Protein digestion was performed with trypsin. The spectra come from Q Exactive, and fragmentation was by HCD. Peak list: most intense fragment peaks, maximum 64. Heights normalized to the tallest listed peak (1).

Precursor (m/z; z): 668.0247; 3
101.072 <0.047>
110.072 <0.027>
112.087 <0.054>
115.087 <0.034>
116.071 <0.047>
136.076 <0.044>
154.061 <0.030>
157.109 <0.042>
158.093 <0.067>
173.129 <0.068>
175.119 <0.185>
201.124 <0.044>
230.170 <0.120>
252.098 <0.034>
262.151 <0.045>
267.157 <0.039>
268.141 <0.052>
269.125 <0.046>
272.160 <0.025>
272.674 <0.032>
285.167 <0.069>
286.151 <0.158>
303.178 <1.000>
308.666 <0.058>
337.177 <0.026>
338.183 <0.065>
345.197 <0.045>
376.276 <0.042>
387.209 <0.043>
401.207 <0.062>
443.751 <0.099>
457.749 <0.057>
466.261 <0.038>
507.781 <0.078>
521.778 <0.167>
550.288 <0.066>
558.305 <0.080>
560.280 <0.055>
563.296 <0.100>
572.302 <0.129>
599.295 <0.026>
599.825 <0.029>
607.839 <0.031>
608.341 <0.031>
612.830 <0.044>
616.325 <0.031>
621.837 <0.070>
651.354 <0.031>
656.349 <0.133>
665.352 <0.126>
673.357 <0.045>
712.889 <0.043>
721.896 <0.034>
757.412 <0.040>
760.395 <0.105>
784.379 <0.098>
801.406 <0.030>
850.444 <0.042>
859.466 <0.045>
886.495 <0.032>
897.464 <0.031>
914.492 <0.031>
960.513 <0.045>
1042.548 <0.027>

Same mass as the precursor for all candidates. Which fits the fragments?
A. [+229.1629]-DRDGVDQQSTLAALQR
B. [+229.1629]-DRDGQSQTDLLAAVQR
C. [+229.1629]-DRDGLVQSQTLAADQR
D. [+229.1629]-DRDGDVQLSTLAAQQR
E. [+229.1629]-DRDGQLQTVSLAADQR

Answer: E
Matched fragment ions of the b and y series: 10 for A, 11 for B, 12 for C, 11 for D and 22 for E.

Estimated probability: 0.99
What each peak is: y2 = 303.178 | y1 = 175.119 | b7++ = 521.778 | y2-NH3 = 286.151 | b8++ = 572.302 | b10++ = 665.352 | tag ion = 230.170 | y7 = 760.395 | b8-H2O++ = 563.296 | b5-NH3 = 784.379 | b9++ = 621.837 | y2-H2O = 285.167 | TV-CO internal = 173.129 | y1-NH3 = 158.093 | b5++ = 401.207 | b3++ = 308.666 | b6++ = 457.749 | y5 = 560.280 | R-NH3 immonium = 112.087 | Q immonium = 101.072 | b1 = 345.197 | y8 = 859.466 | y9 = 960.513 | TV internal = 201.124 | b9-H2O++ = 612.830 | b11-H2O++ = 712.889 | y1-H2O = 157.109 | b14++ = 850.444 | b12++ = 757.412 | b11++ = 721.896 | a6 = 886.495 | b6-NH3 = 897.464 | b3 = 616.325 | b6 = 914.492 | b5 = 801.406 | b7 = 1042.548 | b3-NH3 = 599.295 | b4++ = 337.177 | SLA internal = 272.160